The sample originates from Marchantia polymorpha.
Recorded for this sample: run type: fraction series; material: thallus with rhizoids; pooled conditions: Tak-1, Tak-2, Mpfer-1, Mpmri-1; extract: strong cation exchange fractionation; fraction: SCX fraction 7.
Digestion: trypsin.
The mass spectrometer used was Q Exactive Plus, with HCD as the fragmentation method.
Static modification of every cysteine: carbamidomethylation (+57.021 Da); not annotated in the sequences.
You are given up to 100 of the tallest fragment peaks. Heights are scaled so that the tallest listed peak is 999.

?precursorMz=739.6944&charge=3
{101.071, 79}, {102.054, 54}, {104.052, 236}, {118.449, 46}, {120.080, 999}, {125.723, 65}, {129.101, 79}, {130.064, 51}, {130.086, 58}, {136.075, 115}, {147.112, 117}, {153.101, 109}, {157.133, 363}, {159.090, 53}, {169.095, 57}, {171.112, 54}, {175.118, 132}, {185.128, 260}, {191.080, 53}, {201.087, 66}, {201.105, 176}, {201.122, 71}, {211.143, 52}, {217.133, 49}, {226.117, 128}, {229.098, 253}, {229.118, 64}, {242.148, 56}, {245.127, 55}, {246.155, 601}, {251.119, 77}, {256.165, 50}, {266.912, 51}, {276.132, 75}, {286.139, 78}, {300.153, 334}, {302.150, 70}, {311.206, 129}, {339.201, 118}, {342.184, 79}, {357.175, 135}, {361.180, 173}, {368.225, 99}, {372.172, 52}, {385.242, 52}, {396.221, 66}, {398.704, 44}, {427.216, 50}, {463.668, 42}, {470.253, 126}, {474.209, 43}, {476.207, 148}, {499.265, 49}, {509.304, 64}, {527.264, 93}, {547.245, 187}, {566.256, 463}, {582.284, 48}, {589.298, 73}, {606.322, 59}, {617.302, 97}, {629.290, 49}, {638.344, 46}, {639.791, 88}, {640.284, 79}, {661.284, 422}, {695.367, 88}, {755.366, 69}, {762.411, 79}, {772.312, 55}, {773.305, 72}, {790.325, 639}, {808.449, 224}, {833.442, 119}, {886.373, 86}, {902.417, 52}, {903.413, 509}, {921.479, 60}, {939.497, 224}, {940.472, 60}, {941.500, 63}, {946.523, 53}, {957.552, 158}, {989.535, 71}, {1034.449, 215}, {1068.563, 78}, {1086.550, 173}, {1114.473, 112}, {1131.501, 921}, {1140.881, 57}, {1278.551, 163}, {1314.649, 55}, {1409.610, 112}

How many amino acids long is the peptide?
21 residues long.

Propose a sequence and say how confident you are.
- ALDLGPAGIMFPMIENADDAR - 99%

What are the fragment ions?
102.054 imm(E), 104.052 imm(M), 120.080 imm(F), 157.133 a2, 169.095 internal PA, 171.112 internal LG, 175.118 y1, 185.128 b2, 201.105 internal PM-CO, 201.122 internal LD-CO, 217.133 internal FP-CO, 226.117 internal GPA, 229.098 internal PM, 229.118 internal LD, 242.148 internal AGI, 245.127 internal FP, 246.155 y2, 286.139 internal DLG, 300.153 b3, 302.150 internal GIM, 339.201 internal LGPA, 342.184 internal PMI, 357.175 internal IEN, 361.180 y3, 470.253 b5, 476.207 y4, 547.245 y5, 566.256 y10^2, 638.344 b7, 639.791 y11^2, 661.284 y6, 695.367 b8, 772.312 y7-H2O, 773.305 y7-NH3, 790.325 y7, 808.449 b9, 886.373 y8-NH3, 903.413 y8, 921.479 b10-H2O, 939.497 b10, 1034.449 y9, 1086.550 b11, 1114.473 y10-NH3, 1131.501 y10, 1314.649 b13, 1409.610 y12